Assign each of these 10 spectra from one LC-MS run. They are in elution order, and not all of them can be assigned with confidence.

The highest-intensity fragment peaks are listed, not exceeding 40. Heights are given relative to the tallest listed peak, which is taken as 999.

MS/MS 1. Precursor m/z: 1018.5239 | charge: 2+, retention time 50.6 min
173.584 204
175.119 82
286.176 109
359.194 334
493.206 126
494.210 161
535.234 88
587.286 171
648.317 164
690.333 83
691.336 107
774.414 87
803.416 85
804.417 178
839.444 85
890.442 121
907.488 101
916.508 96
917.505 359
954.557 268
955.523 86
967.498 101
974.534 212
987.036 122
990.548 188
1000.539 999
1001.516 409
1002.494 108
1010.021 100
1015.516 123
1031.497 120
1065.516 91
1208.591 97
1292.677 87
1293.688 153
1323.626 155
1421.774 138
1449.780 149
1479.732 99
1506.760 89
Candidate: unidentified

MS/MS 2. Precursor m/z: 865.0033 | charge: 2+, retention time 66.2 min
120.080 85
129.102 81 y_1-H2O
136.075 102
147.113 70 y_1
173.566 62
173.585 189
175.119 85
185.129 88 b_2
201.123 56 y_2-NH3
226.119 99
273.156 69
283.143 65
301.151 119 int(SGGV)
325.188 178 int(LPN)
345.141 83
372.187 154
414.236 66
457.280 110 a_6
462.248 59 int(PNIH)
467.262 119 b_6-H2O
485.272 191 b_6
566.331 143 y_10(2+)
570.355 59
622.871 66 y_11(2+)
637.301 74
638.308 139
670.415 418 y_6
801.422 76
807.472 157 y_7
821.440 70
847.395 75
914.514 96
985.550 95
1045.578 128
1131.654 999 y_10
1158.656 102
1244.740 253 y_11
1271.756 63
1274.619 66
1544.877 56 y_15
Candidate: IASGGVLPNIHPELLAK (prob. 90%)
Explained intensity: 60%
Order not shown by the fragments: I1-A2, S3-V6, P8-I10, P12-A16

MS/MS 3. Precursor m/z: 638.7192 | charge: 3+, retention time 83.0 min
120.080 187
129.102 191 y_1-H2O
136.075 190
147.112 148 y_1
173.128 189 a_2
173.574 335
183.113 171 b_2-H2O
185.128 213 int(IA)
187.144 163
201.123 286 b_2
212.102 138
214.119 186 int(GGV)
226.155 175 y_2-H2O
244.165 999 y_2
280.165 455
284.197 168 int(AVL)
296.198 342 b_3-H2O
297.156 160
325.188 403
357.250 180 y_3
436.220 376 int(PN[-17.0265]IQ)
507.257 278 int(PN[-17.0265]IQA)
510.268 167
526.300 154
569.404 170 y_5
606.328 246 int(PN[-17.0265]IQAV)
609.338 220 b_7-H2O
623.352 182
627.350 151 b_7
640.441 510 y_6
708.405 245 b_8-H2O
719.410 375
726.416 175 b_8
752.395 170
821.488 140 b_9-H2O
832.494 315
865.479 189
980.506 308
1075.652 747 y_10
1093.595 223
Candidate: VTIAQGGVLPN[-17.0265]IQAVLLPK (prob. 50%); or VTIAQGGVLPNIQ[-17.0265]AVLLPK (prob. 20%); or none of these (prob. 30%)
The fragments leave the site open.

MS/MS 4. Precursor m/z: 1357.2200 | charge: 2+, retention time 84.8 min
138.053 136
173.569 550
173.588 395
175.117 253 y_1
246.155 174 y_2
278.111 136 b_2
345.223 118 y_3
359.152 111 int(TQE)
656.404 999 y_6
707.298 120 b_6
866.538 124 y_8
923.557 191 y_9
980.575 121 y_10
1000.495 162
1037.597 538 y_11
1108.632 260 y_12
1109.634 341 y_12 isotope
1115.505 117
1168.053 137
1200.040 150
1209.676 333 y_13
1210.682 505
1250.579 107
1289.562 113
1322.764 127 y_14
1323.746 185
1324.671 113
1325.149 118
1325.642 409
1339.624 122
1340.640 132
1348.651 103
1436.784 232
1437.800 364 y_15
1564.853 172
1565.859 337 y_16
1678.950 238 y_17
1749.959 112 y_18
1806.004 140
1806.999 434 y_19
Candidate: NYTQEASLGALQN[+0.9840]LTAGGGPIPTLVAR (prob. 80%); or none of these (prob. 20%)

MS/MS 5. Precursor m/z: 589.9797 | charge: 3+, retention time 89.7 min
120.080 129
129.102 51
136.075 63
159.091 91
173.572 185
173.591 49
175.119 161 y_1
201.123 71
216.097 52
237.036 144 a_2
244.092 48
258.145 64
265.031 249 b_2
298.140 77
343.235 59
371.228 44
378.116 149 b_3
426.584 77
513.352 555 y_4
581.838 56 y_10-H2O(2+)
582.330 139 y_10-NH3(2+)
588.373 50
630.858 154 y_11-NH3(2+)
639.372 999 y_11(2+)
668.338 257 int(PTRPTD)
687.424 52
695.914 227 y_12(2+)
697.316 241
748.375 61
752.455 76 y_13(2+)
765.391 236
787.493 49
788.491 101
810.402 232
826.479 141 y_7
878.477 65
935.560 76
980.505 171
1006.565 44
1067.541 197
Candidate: DC[+45.9877]ILPPTRPTDKPLR (prob. 90%)
Explained intensity: 56%
Order not shown by the fragments: D1-C2, P5-R8, P9-D11, K12-L14

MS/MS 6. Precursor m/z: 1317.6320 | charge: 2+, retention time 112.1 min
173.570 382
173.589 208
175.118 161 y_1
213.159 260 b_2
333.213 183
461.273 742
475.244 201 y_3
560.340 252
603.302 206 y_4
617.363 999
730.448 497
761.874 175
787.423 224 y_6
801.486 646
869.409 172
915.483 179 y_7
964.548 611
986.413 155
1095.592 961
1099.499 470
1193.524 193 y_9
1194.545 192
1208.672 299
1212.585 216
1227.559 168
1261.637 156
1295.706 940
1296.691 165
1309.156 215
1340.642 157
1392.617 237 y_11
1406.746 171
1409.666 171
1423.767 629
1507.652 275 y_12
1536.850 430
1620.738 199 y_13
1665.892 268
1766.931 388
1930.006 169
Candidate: VLILDEATSALDAQC[+45.9877]EQALQNWR at M+1 (prob. 90%)
Explained intensity: 16%
Order not shown by the fragments: V1-L2, I3-A10, A13-Q14, C15-E16, A18-L19, N21-W22

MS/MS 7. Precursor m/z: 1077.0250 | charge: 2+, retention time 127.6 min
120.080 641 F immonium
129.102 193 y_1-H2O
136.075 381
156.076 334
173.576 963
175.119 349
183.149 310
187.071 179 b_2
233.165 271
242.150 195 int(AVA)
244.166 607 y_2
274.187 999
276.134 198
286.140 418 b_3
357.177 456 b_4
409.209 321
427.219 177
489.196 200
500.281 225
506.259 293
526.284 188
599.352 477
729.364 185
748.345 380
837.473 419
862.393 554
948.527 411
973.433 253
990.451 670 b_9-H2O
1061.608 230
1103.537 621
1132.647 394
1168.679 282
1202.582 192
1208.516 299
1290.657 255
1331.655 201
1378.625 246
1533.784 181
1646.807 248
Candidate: DAVALC[+45.9877]ELFNWLEQEVPK at M+3 (prob. 60%); or none of these (prob. 40%)

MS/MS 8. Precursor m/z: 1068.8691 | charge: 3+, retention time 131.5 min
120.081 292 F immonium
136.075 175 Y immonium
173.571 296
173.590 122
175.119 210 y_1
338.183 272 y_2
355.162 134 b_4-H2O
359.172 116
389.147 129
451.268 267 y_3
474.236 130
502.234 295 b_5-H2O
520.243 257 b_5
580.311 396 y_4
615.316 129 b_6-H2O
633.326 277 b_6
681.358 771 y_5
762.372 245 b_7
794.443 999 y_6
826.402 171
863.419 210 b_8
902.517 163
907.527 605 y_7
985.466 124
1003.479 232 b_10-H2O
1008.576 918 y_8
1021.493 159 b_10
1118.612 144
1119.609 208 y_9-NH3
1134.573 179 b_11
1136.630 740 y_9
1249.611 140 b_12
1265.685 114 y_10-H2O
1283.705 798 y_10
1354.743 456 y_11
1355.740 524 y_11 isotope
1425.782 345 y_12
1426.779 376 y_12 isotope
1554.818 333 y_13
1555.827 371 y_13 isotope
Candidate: N[+0.9840]GLSFIETSALDSTNVEAAFQTILTEIYR (prob. 98%)
Explained intensity: 89%
Order not shown by the fragments: N1-F5, S9-A10, S13-V16

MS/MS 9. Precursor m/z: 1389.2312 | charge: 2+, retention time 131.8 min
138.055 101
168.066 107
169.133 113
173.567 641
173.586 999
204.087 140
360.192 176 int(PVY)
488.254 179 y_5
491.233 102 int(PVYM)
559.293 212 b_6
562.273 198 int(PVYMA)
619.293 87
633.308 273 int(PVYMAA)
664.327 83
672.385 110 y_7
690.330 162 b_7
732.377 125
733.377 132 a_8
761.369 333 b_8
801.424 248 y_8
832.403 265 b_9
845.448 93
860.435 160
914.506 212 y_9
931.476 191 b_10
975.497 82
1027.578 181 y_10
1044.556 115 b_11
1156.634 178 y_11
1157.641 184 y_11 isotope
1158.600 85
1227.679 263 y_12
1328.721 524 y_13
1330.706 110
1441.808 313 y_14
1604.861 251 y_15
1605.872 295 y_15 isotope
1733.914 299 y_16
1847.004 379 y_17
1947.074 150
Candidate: AGAPVYMAAVLEYLTAEILELAGNAAR (prob. 99%)
Explained intensity: 65%
Order not shown by the fragments: A1-Y6, L21-A22, G23-R27

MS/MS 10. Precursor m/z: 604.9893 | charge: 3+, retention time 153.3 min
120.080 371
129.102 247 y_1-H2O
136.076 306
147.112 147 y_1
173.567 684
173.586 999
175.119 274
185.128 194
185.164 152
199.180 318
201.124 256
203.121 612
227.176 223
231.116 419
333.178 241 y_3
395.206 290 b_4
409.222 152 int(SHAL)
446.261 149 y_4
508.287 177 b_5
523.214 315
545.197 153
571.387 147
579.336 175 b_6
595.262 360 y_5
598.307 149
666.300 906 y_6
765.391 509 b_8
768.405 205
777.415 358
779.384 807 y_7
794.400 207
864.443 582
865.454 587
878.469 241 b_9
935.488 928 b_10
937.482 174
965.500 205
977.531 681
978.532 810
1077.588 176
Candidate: VSHALAEGLGVIAC[+45.9877]IGEK (prob. 90%)
Explained intensity: 36%
Order not shown by the fragments: V1-A4, E7-G8, G16-E17

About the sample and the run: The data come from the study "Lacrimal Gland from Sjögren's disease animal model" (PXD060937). Organism of origin: Mus musculus. Sample details: material: lacrimal gland; strain: NOR/LtJ (NOD-derived); health: Sjögren's disease model (dry eye); time: 38 weeks of age; extract: urea lysate, S-Trap tryptic digest. Cleaved with trypsin. Instrument: Orbitrap Fusion ETD; fragmentation: HCD.